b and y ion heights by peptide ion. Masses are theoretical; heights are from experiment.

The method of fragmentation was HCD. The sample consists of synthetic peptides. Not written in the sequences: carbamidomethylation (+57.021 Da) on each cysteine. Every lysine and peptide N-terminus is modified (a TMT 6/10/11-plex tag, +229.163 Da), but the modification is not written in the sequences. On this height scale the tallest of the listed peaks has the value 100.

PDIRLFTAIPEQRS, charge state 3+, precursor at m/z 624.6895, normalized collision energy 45
106.050, 2 (y1) | 262.151, 5 (y2) |
308.656, 3 (y5^2) | 356.221, 9 (b4^2) |
390.210, 51 (y3) | 412.763, 2 (b5^2) |
442.250, 100 (b2) | 451.241, 1 (y8^2) |
486.297, 3 (b6^2) | 519.252, 5 (y4) |
536.821, 14 (b7^2) | 555.334, 13 (b3) |
572.340, 32 (b8^2) | 616.305, 42 (y5) |
628.882, 10 (b9^2) | 677.408, 2 (b10^2) |
715.909, 20 (y12^2) | 729.389, 7 (y6) |
741.930, 2 (b11^2) | 800.426, 10 (y7) |
805.959, 2 (b12^2) | 901.474, 9 (y8) |
1048.542, 7 (y9) | 1072.635, 4 (b7) |
1143.672, 4 (b8) | 1161.626, 6 (y10)

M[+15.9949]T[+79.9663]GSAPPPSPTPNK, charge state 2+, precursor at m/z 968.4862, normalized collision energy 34
376.276, 23 (y1) | 377.206, 11 (b1) |
485.282, 2 (y7^2) | 490.319, 2 (y2) |
533.808, 11 (y8^2) | 558.220, 10 (b2) |
582.335, 25 (y9^2) | 587.371, 77 (y3) |
615.241, 3 (b3) | 688.419, 4 (y4) |
702.273, 10 (b4) | 773.310, 20 (b5) |
785.472, 43 (y5) | 870.363, 2 (b6) |
872.504, 9 (y6) | 969.557, 75 (y7) |
1066.609, 46 (y8) | 1163.662, 100 (y9) |
1234.699, 10 (y10) | 1378.753, 11 (y12)

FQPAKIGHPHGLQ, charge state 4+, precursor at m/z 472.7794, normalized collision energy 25
147.076, 92 (y1) | 260.160, 5 (y2) |
317.182, 2 (y3) | 344.680, 3 (y6^2) |
373.191, 2 (y7^2) | 377.239, 5 (b1) |
446.608, 22 (b8^3) | 454.241, 3 (y4) |
461.940, 8 (y11^3) | 505.297, 28 (b2) |
515.826, 30 (b5^2) | 524.645, 18 (b10^3) |
543.652, 75 (b11^3) | 551.294, 12 (y5) |
581.347, 100 (b12^3) | 600.879, 10 (b7^2) |
608.362, 15 (y9^2) | 643.880, 2 (y10^2) |
669.408, 15 (b8^2) | 692.407, 8 (y11^2) |
745.374, 5 (y7) | 858.458, 2 (y8)

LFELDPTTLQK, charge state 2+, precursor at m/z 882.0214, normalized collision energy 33
343.254, 50 (b1) | 376.276, 40 (y1) |
490.323, 20 (b2) | 504.334, 10 (y2) |
619.365, 30 (b3) | 732.449, 20 (b4) |
847.476, 100 (b5) | 916.567, 90 (y6) |
1031.593, 10 (y7) | 1273.720, 10 (y9) |
1420.788, 20 (y10)

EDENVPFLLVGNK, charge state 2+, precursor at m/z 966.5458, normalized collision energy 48
359.213, 45 (b1) | 376.276, 21 (y1) |
474.240, 100 (b2) | 490.319, 8 (y2) |
547.340, 22 (y3) | 603.282, 48 (b3) |
646.409, 9 (y4) | 717.325, 76 (b4) |
759.493, 4 (y5) | 816.394, 21 (b5) |
872.577, 2 (y6) | 913.446, 4 (b6) |
1060.515, 5 (b7) | 1116.698, 2 (y8) |
1173.599, 1 (b8)

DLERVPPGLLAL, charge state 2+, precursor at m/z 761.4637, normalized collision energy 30
132.102, 3 (y1) | 203.139, 10 (y2) |
316.223, 2 (y3) | 345.197, 16 (b1) |
458.281, 4 (b2) | 470.277, 2 (b6^2) |
518.803, 2 (b7^2) | 547.314, 7 (b8^2) |
583.381, 3 (y6) | 587.324, 7 (b3) |
603.856, 30 (b9^2) | 660.398, 89 (b10^2) |
680.434, 31 (y7) | 695.916, 100 (b11^2) |
743.425, 11 (b4) | 779.503, 2 (y8) |
842.493, 16 (b5) | 935.604, 5 (y9) |
1064.646, 2 (y10) | 1093.620, 2 (b8) |
1177.730, 8 (y11) | 1206.704, 6 (b9) |
1319.788, 2 (b10)

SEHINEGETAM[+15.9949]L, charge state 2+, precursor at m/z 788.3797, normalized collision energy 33
279.137, 74 (y2) | 350.174, 14 (y3) |
446.245, 21 (b2) | 470.240, 43 (b6^2) |
498.751, 31 (b7^2) | 563.272, 100 (b8^2) |
583.304, 64 (b3) | 613.796, 90 (b9^2) |
649.315, 66 (b10^2) | 696.388, 47 (b4) |
722.832, 40 (b11^2) | 810.431, 29 (b5) |
939.473, 33 (b6) | 996.495, 21 (b7) |
1125.537, 48 (b8) | 1226.585, 14 (b9) |
1297.622, 17 (b10)

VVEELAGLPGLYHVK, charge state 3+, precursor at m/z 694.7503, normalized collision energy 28
306.705, 16 (y3^2) | 329.239, 3 (b1) |
376.276, 22 (y1) | 388.237, 11 (y4^2) |
428.307, 3 (b2) | 444.779, 3 (y5^2) |
475.344, 19 (y2) | 521.816, 100 (y7^2) |
557.350, 2 (b3) | 578.358, 3 (y8^2) |
606.869, 6 (y9^2) | 612.403, 27 (y3) |
642.387, 3 (y10^2) | 686.392, 7 (b4) |
698.929, 4 (y11^2) | 775.466, 17 (y4) |
799.476, 5 (b5) | 804.453, 13 (b13^2) |
853.988, 11 (b14^2) | 870.513, 8 (b6) |
877.506, 3 (y14^2) | 927.535, 44 (b7) |
945.572, 6 (y6) | 1040.619, 46 (b8) |
1042.625, 36 (y7) | 1194.693, 3 (b10) |
1307.777, 3 (b11) | 1470.841, 4 (b12)

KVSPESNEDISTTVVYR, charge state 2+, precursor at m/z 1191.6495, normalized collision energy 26
175.119, 40 (y1) | 587.428, 80 (b1) |
686.497, 40 (b2) | 773.529, 40 (b3) |
938.531, 100 (y8) | 999.624, 20 (b5) |
1383.675, 20 (y12) | 1444.768, 60 (b9) |
1609.770, 40 (y14) | 1696.802, 40 (y15) |
1795.871, 20 (y16)

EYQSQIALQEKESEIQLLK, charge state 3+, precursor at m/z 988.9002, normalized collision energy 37
359.213, 70 (b1) | 376.276, 100 (y1) |
489.360, 48 (y2) | 522.276, 39 (b2) |
602.444, 39 (y3) | 650.335, 48 (b3) |
730.502, 33 (y4) | 737.367, 22 (b4) |
773.484, 28 (y9^2) | 838.006, 13 (y10^2) |
843.586, 22 (y5) | 865.425, 59 (b5) |
888.998, 17 (b11^2) | 902.035, 13 (y11^2) |
953.520, 22 (b12^2) | 958.577, 20 (y12^2) |
972.629, 7 (y6) | 978.509, 41 (b6) |
994.096, 22 (y13^2) | 997.036, 7 (b13^2) |
1049.547, 37 (b7) | 1059.661, 22 (y7) |
1061.557, 30 (b14^2) | 1114.667, 4 (y15^2) |
1118.099, 15 (b15^2) | 1158.183, 15 (y16^2) |
1162.631, 20 (b8) | 1182.128, 24 (b16^2) |
1188.704, 13 (y8) | 1222.212, 7 (y17^2) |
1238.670, 13 (b17^2) | 1290.689, 9 (b9) |
1295.212, 7 (b18^2) | 1303.744, 11 (y18^2) |
1419.732, 7 (b10)

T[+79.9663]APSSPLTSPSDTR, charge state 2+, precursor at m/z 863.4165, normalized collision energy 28
175.119, 6 (y1) | 276.167, 100 (y2) |
391.194, 1 (y3) | 411.184, 41 (b1) |
482.221, 20 (b2) | 575.278, 10 (y5) |
622.810, 2 (y12^2) | 662.310, 7 (y6) |
666.306, 1 (b4) | 753.338, 3 (b5) |
763.358, 4 (y7) | 963.475, 2 (b7) |
973.495, 11 (y9) | 1060.527, 3 (y10) |
1147.559, 2 (y11) | 1244.612, 25 (y12) |
1315.649, 15 (y13) | 1450.666, 7 (b12)

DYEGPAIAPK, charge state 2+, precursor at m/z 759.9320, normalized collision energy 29
345.197, 20 (b1) | 376.276, 8 (y1) |
473.328, 100 (y2) | 508.260, 13 (b2) |
544.366, 45 (y3) | 637.303, 43 (b3) |
657.450, 9 (y4) | 694.325, 22 (b4) |
728.487, 2 (y5) | 791.377, 2 (b5) |
825.540, 17 (y6) | 862.414, 17 (b6) |
882.561, 29 (y7) | 975.498, 37 (b7) |
1011.604, 10 (y8) | 1046.536, 49 (b8) |
1174.667, 9 (y9)

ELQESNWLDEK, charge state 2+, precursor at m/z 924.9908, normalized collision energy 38
359.213, 99 (b1) | 376.276, 72 (y1) |
472.297, 47 (b2) | 505.318, 100 (y2) |
600.355, 45 (b3) | 620.345, 34 (y3) |
729.398, 37 (b4) | 733.429, 25 (y4) |
816.430, 18 (b5) | 919.509, 13 (y5) |
930.473, 37 (b6) | 1033.552, 8 (y6) |
1116.552, 14 (b7) | 1120.584, 11 (y7) |
1229.636, 5 (b8) | 1249.626, 8 (y8) |
1344.663, 12 (b9) | 1377.685, 3 (y9) |
1473.706, 2 (b10) | 1490.769, 4 (y10)

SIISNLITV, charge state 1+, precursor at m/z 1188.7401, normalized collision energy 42
219.134, 1 (y2) | 317.202, 100 (b1) |
430.286, 74 (b2) | 543.370, 37 (b3) |
630.402, 31 (b4) | 744.445, 29 (b5) |
857.529, 4 (b6)